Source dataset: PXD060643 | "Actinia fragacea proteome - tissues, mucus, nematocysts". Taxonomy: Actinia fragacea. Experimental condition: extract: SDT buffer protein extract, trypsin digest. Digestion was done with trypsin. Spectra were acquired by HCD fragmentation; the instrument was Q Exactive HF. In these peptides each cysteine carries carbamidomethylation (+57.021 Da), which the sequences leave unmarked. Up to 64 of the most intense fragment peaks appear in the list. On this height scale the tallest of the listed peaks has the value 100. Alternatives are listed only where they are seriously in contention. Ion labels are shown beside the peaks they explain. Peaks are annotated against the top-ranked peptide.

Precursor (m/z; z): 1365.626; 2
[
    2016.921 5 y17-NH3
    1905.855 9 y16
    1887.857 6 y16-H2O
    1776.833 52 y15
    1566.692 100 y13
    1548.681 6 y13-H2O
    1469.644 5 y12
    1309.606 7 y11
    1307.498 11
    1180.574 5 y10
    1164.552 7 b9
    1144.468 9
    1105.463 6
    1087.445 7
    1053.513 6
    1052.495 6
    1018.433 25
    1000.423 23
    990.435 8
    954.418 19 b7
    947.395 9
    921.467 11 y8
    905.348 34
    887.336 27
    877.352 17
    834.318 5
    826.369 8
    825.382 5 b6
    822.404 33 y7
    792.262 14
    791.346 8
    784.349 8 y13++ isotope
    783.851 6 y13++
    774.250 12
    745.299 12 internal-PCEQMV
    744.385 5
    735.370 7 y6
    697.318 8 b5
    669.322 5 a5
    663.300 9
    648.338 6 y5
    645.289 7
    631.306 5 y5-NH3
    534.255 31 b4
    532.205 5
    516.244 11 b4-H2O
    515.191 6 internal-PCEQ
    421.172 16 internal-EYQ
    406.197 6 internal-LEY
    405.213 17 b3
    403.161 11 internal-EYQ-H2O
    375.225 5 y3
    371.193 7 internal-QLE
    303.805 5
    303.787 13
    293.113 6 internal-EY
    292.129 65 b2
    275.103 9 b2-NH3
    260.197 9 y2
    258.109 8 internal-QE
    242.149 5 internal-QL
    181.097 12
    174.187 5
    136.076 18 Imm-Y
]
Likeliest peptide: YQLEYQEPIPCEQMVSSLCDLK - 99%
Modified residues: only the fixed ones
Calculated mass: 2729.2387 Da
Matched intensity: 65%
Cleavages seen: 16 of 21
From protein: Proteasome subunit alpha type (LOC116295882, A0A6P8HWG9)
Position in protein: 97-118
Neutral mass: 2729.237 Da
Order taken from the database: Y1-Q2, P8-I9, Q13-M14, L18-C19, L21-K22